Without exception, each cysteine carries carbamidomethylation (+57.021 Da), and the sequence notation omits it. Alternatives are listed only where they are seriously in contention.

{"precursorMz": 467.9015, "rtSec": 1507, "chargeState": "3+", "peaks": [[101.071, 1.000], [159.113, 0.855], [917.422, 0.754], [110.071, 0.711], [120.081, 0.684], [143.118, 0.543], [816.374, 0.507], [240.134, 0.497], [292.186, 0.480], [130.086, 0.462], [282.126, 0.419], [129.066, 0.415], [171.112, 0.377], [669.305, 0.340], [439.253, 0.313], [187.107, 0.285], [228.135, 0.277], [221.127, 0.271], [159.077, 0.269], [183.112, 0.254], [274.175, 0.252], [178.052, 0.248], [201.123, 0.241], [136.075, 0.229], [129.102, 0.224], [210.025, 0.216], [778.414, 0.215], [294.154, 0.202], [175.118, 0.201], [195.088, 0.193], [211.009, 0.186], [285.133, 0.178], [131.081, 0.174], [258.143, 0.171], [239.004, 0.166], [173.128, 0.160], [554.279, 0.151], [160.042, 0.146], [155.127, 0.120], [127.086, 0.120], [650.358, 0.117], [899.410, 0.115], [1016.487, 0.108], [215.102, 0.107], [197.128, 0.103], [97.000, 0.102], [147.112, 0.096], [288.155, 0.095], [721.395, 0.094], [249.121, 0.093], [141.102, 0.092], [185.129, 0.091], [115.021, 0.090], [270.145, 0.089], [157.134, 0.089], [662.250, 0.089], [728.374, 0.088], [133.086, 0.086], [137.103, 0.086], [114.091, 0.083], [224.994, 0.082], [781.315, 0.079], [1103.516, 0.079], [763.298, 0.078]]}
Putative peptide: GAVASVTFDDFHK(+8), probability 99%
Molecular formula: C57[13C]6H92N14[15N]2O20; Precursor error: +0.8 ppm; Share of listed intensity explained: 45%; Source protein: Major vault protein (Mvp, Q9EQK5); Location: 581-593; Taxon: Mus musculus
Identified fragments: 155.127 [y(1)] | 292.186 [y(2)] | 439.253 [y(3)] | 554.279 [y(4)] | 669.305 [y(5)] | 816.374 [y(6)] | 917.422 [y(7)] | 1016.487 [y(8)] | 1103.516 [y(9)] | 129.066 [b(2)] | 228.135 [b(3)] | 274.175 [y(2)-H2O] | 899.410 [y(7)-H2O] | 101.071 [a(2)] | 240.134 [VAS-H2O internal] | 258.143 [VAS internal] | 270.145 [SVT-H2O internal] | 288.155 [SVT internal] | 110.071 [immonium H] | 120.081 [immonium F]

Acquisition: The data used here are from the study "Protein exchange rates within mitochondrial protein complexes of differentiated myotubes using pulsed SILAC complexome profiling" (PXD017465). The analysed material came from Mus musculus. Conditions of this sample: strain: C2C12; material: differentiated myotubes, mitochondrial fraction; treatment: pulsed SILAC heavy arginine and lysine; time: 6 hours labelling. Proteins were cut into peptides with trypsin. Fragmentation by HCD; spectra measured on Q Exactive.